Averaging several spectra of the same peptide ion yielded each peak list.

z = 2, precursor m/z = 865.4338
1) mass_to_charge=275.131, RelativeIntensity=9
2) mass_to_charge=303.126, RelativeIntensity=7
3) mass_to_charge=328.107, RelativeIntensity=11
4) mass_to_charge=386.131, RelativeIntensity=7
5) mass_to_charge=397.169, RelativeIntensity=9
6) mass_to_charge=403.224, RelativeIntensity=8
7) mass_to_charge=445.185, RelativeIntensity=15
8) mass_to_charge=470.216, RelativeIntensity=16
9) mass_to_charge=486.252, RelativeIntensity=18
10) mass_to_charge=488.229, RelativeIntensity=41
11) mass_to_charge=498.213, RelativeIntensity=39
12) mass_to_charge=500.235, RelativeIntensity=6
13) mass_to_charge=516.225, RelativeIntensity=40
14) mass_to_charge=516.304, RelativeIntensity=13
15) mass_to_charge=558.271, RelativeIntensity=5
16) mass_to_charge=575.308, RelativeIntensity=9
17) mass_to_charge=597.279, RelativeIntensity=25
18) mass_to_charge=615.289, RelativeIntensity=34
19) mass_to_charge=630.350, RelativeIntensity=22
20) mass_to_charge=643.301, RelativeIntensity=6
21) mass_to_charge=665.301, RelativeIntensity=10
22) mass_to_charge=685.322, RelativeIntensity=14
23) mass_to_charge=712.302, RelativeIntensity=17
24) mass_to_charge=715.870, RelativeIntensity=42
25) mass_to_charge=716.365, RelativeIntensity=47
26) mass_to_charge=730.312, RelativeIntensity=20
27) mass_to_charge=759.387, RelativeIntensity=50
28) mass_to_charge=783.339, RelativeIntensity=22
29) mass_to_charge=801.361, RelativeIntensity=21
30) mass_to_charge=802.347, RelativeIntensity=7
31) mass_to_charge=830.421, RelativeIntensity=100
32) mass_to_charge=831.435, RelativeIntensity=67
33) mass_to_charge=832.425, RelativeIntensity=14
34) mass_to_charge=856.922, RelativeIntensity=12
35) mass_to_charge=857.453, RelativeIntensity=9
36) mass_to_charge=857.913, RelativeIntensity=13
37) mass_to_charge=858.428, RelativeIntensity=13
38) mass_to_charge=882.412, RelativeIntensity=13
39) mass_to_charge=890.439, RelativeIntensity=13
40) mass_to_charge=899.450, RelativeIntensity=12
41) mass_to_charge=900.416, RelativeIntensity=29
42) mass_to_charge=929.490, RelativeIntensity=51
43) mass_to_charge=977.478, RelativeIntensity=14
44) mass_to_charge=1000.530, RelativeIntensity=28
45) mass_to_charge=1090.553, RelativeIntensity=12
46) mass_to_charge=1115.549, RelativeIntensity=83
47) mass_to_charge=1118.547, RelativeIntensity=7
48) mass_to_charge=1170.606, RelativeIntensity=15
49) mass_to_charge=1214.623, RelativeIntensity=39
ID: ETDGLVDAVAENLLDR (99%)
Mods: none | Molecular formula: C72H120N20O29 | Bonds covered: 9 of 15 | Residues the ladder does not order: E1-L5, L14-R16
Assigned peaks: 403.224 is y3, 516.304 is y4, 630.350 is y5, 759.387 is y6, 830.421 is y7, 929.490 is y8, 1000.530 is y9, 1115.549 is y10, 558.271 is y10²⁺, 1214.623 is y11, 516.225 is b5, 615.289 is b6, 730.312 is b7, 801.361 is b8, 900.416 is b9, 328.107 is b3-H2O, 498.213 is b5-H2O, 597.279 is b6-H2O, 712.302 is b7-H2O, 783.339 is b8-H2O, 882.412 is b9-H2O, 488.229 is a5, 831.435 is y7 M+1, 832.425 is y7 M+2

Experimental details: Biological source: Zea mays. Ion dissociation was performed by CID.